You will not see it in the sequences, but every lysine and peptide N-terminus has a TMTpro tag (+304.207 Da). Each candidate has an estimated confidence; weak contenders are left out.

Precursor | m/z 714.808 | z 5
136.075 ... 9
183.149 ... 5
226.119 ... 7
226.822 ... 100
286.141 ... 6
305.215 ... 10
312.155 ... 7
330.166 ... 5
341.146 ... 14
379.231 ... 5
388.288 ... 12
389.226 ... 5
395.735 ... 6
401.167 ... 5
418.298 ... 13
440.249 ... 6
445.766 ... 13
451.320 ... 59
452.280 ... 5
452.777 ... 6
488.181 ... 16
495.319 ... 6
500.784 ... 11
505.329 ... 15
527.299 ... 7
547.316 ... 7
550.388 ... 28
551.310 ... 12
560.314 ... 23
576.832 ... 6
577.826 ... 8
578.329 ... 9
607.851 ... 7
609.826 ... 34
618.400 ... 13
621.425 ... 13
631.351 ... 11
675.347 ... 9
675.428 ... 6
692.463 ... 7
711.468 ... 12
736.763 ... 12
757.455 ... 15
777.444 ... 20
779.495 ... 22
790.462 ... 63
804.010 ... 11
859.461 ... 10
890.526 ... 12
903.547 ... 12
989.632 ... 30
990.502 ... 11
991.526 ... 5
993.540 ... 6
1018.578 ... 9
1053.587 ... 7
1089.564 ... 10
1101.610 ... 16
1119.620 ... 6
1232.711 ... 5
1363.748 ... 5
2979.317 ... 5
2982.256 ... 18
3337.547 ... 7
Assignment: LSLGDLDTLMPQDM[Oxidation]INAKPISAAVK, probability 0.85; or LSLGDLDTLM[Oxidation]PQDMINAKPISAAVK, probability 0.10
PTMs: oxidation on M14; Chemical formula: C139[13C]21H272N32[15N]6O47S2; Theoretical neutral mass: 3569.0030 Da; Share of listed intensity explained: 47%; Bond coverage: 16 of 24; Order not shown by the fragments: L3-D5, P11-I15, N16-A17, P19-I20
Annotated peaks under the best match:
451.320 y1
550.388 y2
621.425 y3
692.463 y4
779.495 y5
989.632 y7
495.319 y7^2
711.468 y8^2
804.010 y10^2
631.351 y24^5
418.298 b1
505.329 b2
790.462 b5
903.547 b6
1018.578 b7
1119.620 b8
1232.711 b9
1363.748 b10
1101.610 b8-H2O
286.141 int LGD
312.155 int LDT-H2O
330.166 int LDT
341.146 int PQD
401.167 int GDLD
440.249 int PISAA
488.181 int PQDM[Oxidation]
305.215 intact tag

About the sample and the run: enzyme=trypsin. Measurements were performed with Orbitrap Fusion Lumos as the instrument.